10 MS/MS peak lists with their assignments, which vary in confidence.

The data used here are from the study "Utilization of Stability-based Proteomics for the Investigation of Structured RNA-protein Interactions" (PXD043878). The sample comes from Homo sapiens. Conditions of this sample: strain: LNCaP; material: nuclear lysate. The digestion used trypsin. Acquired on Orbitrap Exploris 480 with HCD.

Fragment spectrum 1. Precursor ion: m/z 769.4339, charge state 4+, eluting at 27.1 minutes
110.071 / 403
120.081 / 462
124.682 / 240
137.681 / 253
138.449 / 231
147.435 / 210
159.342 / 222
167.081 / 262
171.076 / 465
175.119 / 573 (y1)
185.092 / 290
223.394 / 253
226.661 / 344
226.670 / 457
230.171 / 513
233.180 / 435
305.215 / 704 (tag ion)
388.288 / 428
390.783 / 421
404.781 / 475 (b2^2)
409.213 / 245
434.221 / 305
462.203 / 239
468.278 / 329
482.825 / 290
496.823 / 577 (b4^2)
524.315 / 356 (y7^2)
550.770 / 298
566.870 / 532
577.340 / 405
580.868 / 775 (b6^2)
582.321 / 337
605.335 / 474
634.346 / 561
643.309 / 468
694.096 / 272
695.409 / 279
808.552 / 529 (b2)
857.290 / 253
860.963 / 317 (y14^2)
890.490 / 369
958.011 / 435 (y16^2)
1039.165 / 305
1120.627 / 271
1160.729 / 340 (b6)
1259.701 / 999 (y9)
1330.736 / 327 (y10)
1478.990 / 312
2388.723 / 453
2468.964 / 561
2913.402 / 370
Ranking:
- [TMTpro]-AK[TMTpro]PSPAPPSTTTAPDASGPQK[TMTpro]R 0.90
Matched intensity: 32% | From protein: Peroxisomal biogenesis factor 19 (PEX19, P40855) | Position in protein: 32-53 | Species: Homo sapiens | Residues whose order the peaks leave open: A1-K2, P3-S4, P5-A6, S9-T12, P14-D15, A16-K21

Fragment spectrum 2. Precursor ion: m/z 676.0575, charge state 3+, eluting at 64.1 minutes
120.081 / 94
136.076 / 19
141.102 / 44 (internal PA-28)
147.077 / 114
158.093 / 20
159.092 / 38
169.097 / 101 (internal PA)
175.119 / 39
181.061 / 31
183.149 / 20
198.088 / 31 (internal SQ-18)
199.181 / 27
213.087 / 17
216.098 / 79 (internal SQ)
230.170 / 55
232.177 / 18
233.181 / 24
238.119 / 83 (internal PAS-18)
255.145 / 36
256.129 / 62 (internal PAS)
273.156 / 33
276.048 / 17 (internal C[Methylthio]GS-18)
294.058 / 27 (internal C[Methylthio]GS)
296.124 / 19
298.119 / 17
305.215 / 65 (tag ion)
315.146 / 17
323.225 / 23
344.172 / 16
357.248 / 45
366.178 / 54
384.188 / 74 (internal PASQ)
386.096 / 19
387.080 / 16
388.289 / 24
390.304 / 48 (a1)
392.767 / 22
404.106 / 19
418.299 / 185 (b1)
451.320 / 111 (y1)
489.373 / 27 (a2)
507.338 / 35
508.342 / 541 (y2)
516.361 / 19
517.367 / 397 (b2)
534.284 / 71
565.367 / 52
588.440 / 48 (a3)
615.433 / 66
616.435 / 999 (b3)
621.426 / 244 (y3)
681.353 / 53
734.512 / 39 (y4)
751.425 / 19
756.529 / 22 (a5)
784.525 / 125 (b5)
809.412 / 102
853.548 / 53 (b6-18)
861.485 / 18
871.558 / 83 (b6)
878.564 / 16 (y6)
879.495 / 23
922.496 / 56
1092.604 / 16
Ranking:
- [TMTpro]-LVVPASQC[Methylthio]GSLIGK[TMTpro] 0.99
Matched intensity: 71% | Residues whose order the peaks leave open: P4-A5, Q7-C8, G9-S10

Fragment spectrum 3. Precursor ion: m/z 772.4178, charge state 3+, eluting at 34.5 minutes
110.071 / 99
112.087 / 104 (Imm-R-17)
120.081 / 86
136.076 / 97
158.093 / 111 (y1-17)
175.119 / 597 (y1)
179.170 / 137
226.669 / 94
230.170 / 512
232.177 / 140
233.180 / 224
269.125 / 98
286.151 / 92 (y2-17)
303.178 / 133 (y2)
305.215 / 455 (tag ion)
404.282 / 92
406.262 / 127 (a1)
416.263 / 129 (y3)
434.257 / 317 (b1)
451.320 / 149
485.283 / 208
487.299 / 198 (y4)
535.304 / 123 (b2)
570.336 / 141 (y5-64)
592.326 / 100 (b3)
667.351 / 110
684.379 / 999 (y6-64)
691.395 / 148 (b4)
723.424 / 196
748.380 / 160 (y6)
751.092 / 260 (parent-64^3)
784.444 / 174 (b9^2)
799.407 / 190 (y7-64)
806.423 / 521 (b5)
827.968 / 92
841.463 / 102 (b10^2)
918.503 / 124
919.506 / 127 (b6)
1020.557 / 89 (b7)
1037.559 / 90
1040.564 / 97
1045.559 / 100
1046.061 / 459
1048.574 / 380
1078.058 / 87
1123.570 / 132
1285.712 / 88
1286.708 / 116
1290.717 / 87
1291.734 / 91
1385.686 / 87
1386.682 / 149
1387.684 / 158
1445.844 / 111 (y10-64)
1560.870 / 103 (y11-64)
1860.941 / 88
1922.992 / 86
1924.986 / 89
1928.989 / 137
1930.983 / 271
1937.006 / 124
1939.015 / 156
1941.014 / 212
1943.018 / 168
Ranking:
- [TMTpro]-ETGVDLTK[TMTpro]DNM[Oxidation]ALQR 0.99
Matched intensity: 49% | From protein: Stress-70 protein, mitochondrial (HSPA9, P38646) | Position in protein: 293-307 | Species: Homo sapiens | Residues whose order the peaks leave open: K8-D9

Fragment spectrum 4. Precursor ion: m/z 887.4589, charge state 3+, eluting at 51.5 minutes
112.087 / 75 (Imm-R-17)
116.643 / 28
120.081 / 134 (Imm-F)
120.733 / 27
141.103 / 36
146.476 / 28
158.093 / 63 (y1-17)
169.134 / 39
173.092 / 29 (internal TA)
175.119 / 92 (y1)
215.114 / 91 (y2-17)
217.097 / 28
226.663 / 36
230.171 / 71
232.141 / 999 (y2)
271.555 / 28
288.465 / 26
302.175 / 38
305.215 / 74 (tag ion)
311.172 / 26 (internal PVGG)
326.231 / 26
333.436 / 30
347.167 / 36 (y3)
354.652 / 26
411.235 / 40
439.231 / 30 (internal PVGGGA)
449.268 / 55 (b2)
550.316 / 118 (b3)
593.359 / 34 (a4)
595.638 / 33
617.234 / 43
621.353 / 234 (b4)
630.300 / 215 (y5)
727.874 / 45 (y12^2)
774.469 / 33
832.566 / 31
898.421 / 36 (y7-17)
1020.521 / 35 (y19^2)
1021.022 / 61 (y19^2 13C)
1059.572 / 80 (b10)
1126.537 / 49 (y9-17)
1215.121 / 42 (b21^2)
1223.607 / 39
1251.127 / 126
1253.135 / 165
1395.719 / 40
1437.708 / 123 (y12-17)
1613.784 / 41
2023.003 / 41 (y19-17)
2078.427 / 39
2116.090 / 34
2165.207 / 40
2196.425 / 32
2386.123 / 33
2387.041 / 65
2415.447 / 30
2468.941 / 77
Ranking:
- [TMTpro]-GSTAPVGGGAFPTIVEREPWDGR 0.90
Matched intensity: 67% | From protein: Protein disulfide-isomerase A6 (PDIA6, Q15084) | Position in protein: 393-415 | Species: Homo sapiens | Residues whose order the peaks leave open: G1-S2, P5-A10, P12-E18, P19-W20

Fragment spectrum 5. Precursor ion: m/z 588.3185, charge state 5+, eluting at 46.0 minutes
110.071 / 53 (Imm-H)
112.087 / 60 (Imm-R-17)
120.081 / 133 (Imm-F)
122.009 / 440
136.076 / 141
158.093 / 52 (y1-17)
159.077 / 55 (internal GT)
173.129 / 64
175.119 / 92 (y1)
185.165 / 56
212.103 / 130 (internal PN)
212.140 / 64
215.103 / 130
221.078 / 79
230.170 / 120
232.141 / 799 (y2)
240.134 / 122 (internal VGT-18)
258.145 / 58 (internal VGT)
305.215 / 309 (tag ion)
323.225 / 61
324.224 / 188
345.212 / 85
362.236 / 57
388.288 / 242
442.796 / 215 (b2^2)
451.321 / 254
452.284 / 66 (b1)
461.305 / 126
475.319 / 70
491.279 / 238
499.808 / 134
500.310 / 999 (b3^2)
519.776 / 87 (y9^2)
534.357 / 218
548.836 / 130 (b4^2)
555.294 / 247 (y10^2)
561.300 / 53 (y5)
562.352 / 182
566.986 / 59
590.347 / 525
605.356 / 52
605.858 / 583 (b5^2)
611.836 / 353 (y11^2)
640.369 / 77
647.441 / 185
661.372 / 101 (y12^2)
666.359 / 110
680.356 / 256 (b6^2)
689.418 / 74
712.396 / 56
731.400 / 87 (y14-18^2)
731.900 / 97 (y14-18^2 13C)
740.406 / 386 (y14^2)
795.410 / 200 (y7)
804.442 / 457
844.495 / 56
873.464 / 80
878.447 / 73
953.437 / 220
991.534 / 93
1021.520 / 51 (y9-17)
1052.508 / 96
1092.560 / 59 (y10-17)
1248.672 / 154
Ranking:
- [TMTpro]-FK[TMTpro]DPNC[Methylthio]VGTVLASRPHTLDGR 0.99
Matched intensity: 52% | From protein: DAZ-associated protein 1 (DAZAP1, Q96EP5) | Position in protein: 58-78 | Species: Homo sapiens | Residues whose order the peaks leave open: G8-T9, S13-R14, P15-H16, T17-D19

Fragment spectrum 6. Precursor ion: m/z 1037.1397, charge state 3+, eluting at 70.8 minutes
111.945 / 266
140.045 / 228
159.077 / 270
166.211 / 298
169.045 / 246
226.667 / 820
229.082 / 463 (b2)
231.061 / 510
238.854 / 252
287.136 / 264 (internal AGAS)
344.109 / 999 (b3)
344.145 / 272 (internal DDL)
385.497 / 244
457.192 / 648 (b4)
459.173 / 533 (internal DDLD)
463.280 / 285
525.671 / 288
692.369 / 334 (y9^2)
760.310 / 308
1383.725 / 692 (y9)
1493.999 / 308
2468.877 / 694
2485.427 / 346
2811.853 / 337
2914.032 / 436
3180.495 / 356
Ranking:
- [Acetyl]-ADDLDFETGDAGASATFPMQC[Methylthio]SALRK[TMTpro] 0.60
- another sequence or form 0.40

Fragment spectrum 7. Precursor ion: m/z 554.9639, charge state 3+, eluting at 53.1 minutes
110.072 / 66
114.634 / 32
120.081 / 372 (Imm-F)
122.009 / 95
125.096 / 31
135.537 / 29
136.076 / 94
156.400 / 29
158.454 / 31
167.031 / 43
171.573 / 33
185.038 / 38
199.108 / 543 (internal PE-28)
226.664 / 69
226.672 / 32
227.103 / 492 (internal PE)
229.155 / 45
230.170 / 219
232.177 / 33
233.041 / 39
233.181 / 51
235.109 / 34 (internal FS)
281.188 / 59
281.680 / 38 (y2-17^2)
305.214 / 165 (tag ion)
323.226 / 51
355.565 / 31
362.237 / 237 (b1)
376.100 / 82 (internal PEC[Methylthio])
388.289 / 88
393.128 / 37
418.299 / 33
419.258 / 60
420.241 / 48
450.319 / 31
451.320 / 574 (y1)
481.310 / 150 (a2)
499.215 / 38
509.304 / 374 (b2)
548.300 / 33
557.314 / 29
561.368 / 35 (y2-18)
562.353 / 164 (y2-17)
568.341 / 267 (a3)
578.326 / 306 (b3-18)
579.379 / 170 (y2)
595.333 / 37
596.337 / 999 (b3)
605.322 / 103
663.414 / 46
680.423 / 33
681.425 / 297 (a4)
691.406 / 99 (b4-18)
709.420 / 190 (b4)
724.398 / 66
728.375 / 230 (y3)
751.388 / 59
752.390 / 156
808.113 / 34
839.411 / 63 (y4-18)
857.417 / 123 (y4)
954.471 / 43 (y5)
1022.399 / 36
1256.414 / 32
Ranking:
- [TMTpro]-GFSIPEC[Methylthio]QK[TMTpro] 0.99
Matched intensity: 74% | From protein: Citrate synthase, mitochondrial (CS, O75390) | Position in protein: 95-103 | Species: Homo sapiens | Residues whose order the peaks leave open: none

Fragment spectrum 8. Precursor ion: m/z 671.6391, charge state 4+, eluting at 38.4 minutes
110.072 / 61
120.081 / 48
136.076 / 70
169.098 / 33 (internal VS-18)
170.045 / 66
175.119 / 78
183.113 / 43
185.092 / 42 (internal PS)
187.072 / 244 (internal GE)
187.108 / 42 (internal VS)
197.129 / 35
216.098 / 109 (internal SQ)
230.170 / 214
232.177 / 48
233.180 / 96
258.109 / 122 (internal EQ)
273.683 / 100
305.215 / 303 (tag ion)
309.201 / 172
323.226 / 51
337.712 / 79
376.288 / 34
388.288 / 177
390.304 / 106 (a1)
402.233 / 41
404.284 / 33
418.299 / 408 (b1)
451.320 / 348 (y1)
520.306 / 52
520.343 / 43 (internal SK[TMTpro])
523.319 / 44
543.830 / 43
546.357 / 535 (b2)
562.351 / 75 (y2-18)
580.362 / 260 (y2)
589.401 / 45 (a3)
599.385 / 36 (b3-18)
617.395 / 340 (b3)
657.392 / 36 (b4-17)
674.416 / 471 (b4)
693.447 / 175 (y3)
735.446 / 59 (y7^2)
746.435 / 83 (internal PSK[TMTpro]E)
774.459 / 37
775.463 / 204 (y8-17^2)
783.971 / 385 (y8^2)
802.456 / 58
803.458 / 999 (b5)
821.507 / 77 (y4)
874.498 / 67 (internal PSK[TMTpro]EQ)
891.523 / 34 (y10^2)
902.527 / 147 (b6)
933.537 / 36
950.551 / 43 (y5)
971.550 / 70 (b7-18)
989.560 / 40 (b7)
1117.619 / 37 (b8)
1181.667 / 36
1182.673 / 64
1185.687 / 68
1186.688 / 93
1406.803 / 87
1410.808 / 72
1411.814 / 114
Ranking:
- [TMTpro]-IQAGEVSQPSK[TMTpro]EQLEK[TMTpro] 0.99
Matched intensity: 73% | From protein: Partner of Y14 and mago (PYM1, Q9BRP8) | Position in protein: 171-186 | Species: Homo sapiens | Residues whose order the peaks leave open: S10-K11

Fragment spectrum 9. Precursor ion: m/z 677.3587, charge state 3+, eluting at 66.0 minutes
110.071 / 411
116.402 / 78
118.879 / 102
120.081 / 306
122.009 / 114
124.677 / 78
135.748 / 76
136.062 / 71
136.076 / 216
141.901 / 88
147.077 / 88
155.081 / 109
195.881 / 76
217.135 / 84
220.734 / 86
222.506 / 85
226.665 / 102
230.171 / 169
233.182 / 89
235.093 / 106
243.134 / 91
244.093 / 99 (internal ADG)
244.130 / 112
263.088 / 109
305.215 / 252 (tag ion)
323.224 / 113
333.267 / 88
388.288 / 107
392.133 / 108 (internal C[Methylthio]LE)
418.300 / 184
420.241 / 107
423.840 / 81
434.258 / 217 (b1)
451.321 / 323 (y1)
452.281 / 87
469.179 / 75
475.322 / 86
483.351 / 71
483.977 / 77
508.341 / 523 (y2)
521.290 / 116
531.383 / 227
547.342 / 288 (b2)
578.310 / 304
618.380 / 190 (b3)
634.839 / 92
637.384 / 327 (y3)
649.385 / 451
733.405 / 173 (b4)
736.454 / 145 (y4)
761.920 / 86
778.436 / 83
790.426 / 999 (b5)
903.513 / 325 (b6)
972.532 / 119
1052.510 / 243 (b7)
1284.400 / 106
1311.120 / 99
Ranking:
- [TMTpro]-EIADGLC[Methylthio]LEVEGK[TMTpro] 0.99
Matched intensity: 43% | From protein: Translationally-controlled tumor protein (TPT1, P13693) | Position in protein: 22-34 | Species: Homo sapiens | Residues whose order the peaks leave open: L8-E9

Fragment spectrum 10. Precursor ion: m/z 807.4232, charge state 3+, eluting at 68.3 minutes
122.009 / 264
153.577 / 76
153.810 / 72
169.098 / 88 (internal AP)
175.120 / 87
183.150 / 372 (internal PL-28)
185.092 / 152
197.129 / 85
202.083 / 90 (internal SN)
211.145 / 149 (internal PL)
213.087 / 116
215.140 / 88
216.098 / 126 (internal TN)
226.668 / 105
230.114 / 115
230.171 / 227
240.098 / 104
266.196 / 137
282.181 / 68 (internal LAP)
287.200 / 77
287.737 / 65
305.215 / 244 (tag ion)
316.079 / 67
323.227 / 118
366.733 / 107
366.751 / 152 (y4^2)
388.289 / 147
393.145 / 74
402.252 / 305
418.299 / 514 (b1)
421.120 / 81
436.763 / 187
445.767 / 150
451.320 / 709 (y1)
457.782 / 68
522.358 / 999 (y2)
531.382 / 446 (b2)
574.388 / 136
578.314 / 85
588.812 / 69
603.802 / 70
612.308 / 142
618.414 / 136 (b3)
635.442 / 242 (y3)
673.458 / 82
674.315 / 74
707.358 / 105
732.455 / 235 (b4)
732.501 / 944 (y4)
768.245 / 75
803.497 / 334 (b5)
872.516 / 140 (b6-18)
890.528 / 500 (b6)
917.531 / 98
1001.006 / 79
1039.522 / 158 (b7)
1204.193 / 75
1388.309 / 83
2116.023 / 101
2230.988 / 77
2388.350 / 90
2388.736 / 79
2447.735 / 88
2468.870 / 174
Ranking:
- [TMTpro]-IISNASC[Methylthio]TTNC[Methylthio]LAPLAK[TMTpro] 0.99
Matched intensity: 58% | From protein: Glyceraldehyde-3-phosphate dehydrogenase (GAPDH, P04406) | Position in protein: 146-162 | Species: Homo sapiens | Residues whose order the peaks leave open: T8-A13